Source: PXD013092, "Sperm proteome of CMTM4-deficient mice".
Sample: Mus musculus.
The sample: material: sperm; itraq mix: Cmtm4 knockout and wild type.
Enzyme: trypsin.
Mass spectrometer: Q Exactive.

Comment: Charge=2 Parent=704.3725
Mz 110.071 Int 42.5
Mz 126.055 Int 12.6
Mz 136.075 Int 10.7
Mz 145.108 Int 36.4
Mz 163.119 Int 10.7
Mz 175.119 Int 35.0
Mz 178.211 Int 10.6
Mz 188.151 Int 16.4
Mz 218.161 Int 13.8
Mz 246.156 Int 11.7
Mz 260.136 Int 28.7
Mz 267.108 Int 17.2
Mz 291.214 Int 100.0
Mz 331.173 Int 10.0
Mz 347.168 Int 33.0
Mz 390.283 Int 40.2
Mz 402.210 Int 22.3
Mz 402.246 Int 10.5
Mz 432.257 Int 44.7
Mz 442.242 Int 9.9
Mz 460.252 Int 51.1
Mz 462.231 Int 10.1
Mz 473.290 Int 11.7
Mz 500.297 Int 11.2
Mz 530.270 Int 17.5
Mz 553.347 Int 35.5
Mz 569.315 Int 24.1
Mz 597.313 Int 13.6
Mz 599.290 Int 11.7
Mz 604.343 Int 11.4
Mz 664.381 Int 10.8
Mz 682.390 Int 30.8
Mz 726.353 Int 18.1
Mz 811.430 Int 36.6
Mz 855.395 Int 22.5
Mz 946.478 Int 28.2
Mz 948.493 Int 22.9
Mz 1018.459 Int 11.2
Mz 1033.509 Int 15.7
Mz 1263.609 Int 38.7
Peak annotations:
ion	m/z
imm. H	110.07
imm. Y	136.08
whole tag	145.11
b1	260.14
internal HE	267.11
y1	291.21
b2	347.17
y2	390.28
a3	432.26
b3-H2O	442.24
b3	460.25
y3	553.35
a4	569.32
b4	597.31
y4-H2O	664.38
y4	682.39
b5	726.35
y5	811.43
b6	855.40
y6	948.49
b7	1018.46
What it could be:
- [iTRAQ4plex]-DSLHEEYVK[iTRAQ4plex]	0.99
Modified residues: an iTRAQ 4-plex tag on the N-terminus and an iTRAQ 4-plex tag on K9
Explained intensity: 67%
Bond coverage: 8 of 8
Protein: Disintegrin and metalloproteinase domain-containing protein 1b (Adam1b, Q8R534)
Protein positions: 601-609